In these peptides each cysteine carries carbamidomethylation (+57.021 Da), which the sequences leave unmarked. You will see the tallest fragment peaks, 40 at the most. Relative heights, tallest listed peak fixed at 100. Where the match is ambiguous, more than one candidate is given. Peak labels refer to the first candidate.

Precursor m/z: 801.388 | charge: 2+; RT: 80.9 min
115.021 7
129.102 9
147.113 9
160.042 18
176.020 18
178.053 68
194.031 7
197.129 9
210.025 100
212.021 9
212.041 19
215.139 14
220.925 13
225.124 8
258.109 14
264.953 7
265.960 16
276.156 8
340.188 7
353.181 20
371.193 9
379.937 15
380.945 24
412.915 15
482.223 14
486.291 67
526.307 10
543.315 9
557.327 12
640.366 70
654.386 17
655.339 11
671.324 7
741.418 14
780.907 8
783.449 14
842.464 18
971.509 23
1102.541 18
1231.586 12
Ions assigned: 129.102 -> y1-18 | 147.113 -> y1 | 215.139 -> a2 | 225.124 -> b2-18 | 353.181 -> b3-18 | 371.193 -> b3 | 482.223 -> b4-18 | 543.315 -> y5 | 640.366 -> y6 | 671.324 -> y12-18^2 | 741.418 -> y7 | 842.464 -> y8 | 971.509 -> y9 | 1102.541 -> y10 | 1231.586 -> y11
Top candidate: ELQEMETTPPEGIK (prob. 0.99)
Modified residues: none | Chemical formula: C68H112N16O26S | Calculated monoisotopic mass: 1600.7654 Da | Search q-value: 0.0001 | Protein match: Ubiquitin-conjugating enzyme E2 S (CG8188, Q9VX25) | Location: 22-35 | Measured neutral mass: 1600.761 Da

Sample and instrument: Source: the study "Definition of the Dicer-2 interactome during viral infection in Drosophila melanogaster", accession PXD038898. The sample was prepared from Drosophila melanogaster. The sample: material: whole adult flies; extract: anti-GFP immunoprecipitate. The digest was prepared with trypsin. The mass spectrometer used for acquisition was Q Exactive.